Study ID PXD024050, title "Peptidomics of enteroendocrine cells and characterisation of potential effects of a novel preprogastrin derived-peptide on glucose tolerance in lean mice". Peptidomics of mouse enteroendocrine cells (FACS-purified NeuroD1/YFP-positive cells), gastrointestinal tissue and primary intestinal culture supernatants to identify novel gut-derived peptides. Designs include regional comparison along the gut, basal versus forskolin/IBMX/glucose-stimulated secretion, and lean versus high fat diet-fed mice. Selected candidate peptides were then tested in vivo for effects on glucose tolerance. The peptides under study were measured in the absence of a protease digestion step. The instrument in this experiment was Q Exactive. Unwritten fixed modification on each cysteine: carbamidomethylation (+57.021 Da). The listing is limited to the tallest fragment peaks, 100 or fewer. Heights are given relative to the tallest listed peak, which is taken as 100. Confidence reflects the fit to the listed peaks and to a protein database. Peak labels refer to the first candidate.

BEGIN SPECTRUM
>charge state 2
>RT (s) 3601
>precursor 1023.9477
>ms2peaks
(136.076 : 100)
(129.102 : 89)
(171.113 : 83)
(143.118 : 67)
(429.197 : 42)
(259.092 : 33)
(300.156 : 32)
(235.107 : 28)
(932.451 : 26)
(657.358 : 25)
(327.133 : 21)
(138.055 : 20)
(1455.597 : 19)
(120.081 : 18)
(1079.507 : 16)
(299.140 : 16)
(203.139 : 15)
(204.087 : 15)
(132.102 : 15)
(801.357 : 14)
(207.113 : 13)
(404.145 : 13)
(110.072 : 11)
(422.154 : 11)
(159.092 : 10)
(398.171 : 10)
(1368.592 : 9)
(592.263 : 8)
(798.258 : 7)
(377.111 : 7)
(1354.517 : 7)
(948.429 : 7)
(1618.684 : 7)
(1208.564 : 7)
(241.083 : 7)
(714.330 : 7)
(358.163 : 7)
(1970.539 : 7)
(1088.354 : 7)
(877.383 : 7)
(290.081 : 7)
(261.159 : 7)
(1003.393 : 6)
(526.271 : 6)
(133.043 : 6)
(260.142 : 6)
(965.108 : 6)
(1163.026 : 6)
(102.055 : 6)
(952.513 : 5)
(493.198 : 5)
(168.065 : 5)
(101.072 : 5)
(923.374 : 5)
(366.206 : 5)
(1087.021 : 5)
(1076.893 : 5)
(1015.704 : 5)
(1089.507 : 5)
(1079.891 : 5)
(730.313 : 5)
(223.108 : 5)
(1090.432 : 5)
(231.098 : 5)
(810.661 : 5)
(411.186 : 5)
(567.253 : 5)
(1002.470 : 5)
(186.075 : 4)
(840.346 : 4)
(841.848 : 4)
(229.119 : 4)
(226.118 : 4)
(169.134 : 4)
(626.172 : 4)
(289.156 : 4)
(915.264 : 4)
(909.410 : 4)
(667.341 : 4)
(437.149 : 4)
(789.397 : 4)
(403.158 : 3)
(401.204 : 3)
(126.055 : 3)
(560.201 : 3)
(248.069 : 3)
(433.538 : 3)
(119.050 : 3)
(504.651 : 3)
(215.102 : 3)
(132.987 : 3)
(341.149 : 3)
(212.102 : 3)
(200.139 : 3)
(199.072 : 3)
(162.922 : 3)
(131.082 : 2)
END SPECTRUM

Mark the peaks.
mz,ion
132.102,y1 +L
203.139,y2 +A
366.206,y3 +Y
657.358,y5 +KY
932.451,y8 +GSM
1079.507,y9 +F
1208.564,y10 +E
1368.592,y11 +C
1618.684,y13 +YS
171.113,b2 +AV
300.156,b3 +E
429.197,b4 +E
592.263,b5 +Y
411.186,b4-H2O
143.118,a2
401.204,a4
207.113,int. YA-CO
229.119,int. VE
231.098,int. EE-CO
235.107,int. YA
241.083,int. EE-H2O
248.069,int. SC
259.092,int. EE
260.142,int. MK
290.081,int. CE
299.140,int. YY-CO
327.133,int. YY
358.163,int. VEE
377.111,int. SCE
398.171,int. YYA
404.145,int. EEY-H2O
422.154,int. EEY
437.149,int. CEF
102.055,imm(E)
120.081,imm(F)
133.043,imm(C(cam))
136.076,imm(Y)

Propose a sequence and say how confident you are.
AVEEYSCEFGSMKYYAL, secure

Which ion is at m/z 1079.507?
m/z 1079.507 is assigned as y9, that is, the last 9 residues (FGSMKYYAL), charge 1+.

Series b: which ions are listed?
b2, b3, b4 and b5.

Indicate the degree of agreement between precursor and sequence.
The theoretical m/z is 1023.9448, which gives an error of +2.8 ppm.